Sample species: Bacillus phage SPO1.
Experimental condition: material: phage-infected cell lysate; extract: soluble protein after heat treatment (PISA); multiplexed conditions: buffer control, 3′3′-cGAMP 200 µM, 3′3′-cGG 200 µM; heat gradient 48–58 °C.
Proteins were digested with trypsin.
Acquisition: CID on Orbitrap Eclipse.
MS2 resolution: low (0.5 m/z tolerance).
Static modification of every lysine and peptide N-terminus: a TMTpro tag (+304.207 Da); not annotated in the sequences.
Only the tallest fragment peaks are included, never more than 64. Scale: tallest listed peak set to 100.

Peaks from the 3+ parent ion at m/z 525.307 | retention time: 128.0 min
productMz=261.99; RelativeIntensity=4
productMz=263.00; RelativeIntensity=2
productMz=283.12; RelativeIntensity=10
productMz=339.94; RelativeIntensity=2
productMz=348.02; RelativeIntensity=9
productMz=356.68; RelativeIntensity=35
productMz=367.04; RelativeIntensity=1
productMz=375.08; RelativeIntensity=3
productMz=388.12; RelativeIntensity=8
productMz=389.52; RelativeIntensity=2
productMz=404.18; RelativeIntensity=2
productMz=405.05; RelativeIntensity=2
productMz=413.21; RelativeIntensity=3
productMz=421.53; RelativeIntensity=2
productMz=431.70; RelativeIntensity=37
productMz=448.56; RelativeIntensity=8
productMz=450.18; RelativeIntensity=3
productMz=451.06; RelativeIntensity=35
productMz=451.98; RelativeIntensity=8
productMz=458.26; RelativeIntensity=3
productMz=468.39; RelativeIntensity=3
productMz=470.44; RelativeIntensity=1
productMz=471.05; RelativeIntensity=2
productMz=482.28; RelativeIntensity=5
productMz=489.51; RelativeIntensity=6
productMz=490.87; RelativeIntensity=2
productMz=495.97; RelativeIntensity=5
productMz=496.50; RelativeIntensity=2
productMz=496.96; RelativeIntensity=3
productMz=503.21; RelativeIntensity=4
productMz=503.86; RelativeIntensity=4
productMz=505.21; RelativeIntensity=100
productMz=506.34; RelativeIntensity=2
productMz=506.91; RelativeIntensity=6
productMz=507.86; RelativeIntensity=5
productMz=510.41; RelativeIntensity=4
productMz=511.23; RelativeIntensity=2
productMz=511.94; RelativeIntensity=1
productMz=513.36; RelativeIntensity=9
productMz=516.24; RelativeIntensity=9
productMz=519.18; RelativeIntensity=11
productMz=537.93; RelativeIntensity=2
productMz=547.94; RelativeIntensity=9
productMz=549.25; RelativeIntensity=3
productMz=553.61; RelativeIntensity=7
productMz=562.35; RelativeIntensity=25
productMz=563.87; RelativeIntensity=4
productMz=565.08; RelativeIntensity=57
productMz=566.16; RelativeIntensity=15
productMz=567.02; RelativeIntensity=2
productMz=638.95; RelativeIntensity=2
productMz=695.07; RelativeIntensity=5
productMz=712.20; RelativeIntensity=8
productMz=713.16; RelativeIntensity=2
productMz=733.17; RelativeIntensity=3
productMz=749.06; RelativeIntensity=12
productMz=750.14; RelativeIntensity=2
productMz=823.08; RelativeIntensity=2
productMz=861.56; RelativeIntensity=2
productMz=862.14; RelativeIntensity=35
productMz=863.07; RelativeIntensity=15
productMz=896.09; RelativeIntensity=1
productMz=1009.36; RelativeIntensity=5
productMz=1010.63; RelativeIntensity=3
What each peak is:
y1	451.06
y2	565.08
y2++	283.12
y3	712.20
y3++	356.68
y4++	413.21
b4	749.06
b4++	375.08
b5	862.14
b5++	431.70
b6	1009.36
b7++	562.35
b6++ or b2	505.21
p-H2O+++	519.18
y1 iso1	451.98
y2 iso1	566.16
y3 iso1	713.16
b4 iso1	750.14
b5 iso1	863.07
What it could be:
* VTEDLFNK	0.99
Explained intensity: 71%; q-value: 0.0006; Order not fixed by the main ion series: V1-D4